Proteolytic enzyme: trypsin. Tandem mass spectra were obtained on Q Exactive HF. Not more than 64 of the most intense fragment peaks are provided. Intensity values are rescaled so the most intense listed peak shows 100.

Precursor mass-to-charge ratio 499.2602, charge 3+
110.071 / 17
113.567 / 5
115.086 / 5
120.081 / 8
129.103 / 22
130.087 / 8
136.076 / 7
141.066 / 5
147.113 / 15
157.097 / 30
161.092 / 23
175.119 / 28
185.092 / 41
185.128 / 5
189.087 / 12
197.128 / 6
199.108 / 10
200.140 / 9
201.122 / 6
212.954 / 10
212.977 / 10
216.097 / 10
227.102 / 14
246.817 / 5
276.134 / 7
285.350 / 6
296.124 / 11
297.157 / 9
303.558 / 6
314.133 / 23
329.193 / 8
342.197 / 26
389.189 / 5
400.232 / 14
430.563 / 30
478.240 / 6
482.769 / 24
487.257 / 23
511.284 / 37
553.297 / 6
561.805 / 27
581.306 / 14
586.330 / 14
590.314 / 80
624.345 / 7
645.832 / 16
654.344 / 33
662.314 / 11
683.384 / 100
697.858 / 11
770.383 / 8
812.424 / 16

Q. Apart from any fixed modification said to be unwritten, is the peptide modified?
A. No, none.

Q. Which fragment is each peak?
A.
175.119 y(1) +R
329.193 y(3) +PG
624.345 y(6) +PPT
482.769 y(9)^2 +PSR
511.284 y(10)^2 +G
561.805 y(11)^2 +T
590.314 y(12)^2 +G
654.344 y(13)^2 +Q
697.858 y(14)^2 +S
189.087 b(2) +TS
581.306 y(12)-H2O^2
645.832 y(13)-NH3^2
161.092 a(2)
216.097 int GTG

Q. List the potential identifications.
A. TSQGTGPSRPPTPGR
Confidence: secure
Competing matches: n/a
Likely co-fragmented peptide: SPEPVSPQR (2+, m/z 498.76): b(2) 185.092, b(3) 314.133, y(3) 400.232, y(5) 586.330, y(6) 683.384, y(7) 812.424